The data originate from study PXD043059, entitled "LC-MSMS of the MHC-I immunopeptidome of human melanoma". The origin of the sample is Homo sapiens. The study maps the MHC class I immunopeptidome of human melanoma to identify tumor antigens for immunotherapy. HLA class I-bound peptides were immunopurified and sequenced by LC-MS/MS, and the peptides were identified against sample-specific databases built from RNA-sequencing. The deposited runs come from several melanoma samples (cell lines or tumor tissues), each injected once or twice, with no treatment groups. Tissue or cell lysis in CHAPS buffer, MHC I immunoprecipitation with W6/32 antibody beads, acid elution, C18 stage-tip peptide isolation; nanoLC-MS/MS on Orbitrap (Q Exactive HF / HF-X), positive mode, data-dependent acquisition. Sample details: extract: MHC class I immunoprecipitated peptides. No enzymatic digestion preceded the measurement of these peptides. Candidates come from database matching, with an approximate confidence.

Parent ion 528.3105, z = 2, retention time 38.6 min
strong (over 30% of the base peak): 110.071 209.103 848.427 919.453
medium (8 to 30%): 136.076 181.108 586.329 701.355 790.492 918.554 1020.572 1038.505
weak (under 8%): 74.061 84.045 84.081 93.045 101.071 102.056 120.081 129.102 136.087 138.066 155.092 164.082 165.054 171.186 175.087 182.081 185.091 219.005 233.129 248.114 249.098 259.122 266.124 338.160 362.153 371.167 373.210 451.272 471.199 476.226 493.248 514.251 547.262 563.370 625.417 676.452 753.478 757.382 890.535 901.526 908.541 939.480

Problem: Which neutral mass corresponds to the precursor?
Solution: By the relation M = (m/z − 1.00728) × 2, M is 1054.606 Da.

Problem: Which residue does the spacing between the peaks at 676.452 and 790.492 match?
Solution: The spacing of 114.040 matches asparagine (N), whose residue mass is 114.043.

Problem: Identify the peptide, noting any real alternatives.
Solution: HQNLIRKF
Probability correct: 99%

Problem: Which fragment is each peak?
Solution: immonium Q-NH3 (84.045), immonium K-NH3 (84.081), immonium Q (101.071), immonium H (110.071), immonium F (120.081), b2-H2O (248.114), b2-NH3 (249.098), b2 (266.124), b3-H2O (362.153), b6-NH3^2 (373.210), y7-NH3^2 (451.272), b4-NH3 (476.226), b4 (493.248), y4 (563.370), y5 (676.452), y6 (790.492), b7 (890.535), y7-NH3 (901.526), y7 (918.554)

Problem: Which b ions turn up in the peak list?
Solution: b2, b4 and b7.